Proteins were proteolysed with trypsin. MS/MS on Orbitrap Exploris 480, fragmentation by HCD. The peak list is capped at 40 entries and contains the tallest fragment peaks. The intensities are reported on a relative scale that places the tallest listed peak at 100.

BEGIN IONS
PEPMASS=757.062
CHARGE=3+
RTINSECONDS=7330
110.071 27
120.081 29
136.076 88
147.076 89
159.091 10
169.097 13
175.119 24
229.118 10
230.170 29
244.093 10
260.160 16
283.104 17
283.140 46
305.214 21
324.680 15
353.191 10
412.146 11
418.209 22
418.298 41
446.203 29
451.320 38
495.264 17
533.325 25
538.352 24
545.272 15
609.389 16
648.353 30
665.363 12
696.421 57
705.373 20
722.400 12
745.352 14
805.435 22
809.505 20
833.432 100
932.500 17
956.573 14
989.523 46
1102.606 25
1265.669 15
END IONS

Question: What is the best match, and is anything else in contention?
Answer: [TMTpro]-LDN[Deamidated]GQVGLYPANYVEAIQ - near certain

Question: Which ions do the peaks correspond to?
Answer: 136.076: imm(Y), 147.076: y1, 169.097: internal-PA, 229.118: internal-VE, 260.160: y2, 283.140: internal-PAN, 305.214: cleaved tag, 418.298: b1, 446.203: internal-YPAN, 533.325: b2, 545.272: internal-PANYV, 648.353: b3, 705.373: b4, 805.435: a5, 833.432: b5, 932.500: b6, 989.523: b7, 1102.606: b8, 1265.669: b9

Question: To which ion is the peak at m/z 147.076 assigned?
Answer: Identity of m/z 147.076: y1 - the last residue (Q), charge 1+.

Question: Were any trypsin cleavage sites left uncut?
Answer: No.